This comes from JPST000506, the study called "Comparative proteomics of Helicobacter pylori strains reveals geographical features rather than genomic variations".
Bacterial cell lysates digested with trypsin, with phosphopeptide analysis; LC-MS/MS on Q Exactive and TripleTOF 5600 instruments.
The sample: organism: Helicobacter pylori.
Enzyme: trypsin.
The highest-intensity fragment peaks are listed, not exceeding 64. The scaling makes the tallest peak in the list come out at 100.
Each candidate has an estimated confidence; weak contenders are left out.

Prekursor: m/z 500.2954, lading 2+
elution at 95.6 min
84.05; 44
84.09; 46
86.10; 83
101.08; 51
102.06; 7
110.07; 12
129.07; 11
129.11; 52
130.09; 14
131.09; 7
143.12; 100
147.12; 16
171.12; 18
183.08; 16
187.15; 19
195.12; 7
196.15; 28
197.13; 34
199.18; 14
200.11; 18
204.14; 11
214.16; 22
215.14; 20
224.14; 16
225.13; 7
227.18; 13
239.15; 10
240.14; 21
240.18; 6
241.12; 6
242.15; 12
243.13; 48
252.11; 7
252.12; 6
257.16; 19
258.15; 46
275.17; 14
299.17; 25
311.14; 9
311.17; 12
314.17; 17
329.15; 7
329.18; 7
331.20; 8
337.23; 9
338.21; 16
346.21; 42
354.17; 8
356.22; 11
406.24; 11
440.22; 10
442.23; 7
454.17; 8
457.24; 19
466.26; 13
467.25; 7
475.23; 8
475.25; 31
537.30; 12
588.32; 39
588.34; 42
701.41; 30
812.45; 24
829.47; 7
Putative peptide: GIQILEAQK
Reliability: 0.99
PTMs: none
Chemical formula: C44H78N12O14
Precursor error: +0.2 ppm
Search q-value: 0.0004
Precursor neutral mass: 998.576 Da
Stretches of unproven order: G1-I2, Q8-K9
Peak identities: 275.17 [y(2)] | 346.21 [y(3)] | 475.25 [y(4)] | 588.34 [y(5)] | 701.41 [y(6)] | 829.47 [y(7)] | 171.12 [b(2)] | 299.17 [b(3)] | 257.16 [y(2)-H2O] | 258.15 [y(2)-NH3] | 329.18 [y(3)-NH3] | 457.24 [y(4)-H2O] | 812.45 [y(7)-NH3] | 406.24 [y(7)-H2O 2+] | 314.17 [int LEA] | 329.15 [int EAQ] | 338.21 [int ILE-H2O] | 356.22 [int ILE] | 442.23 [int LEAQ]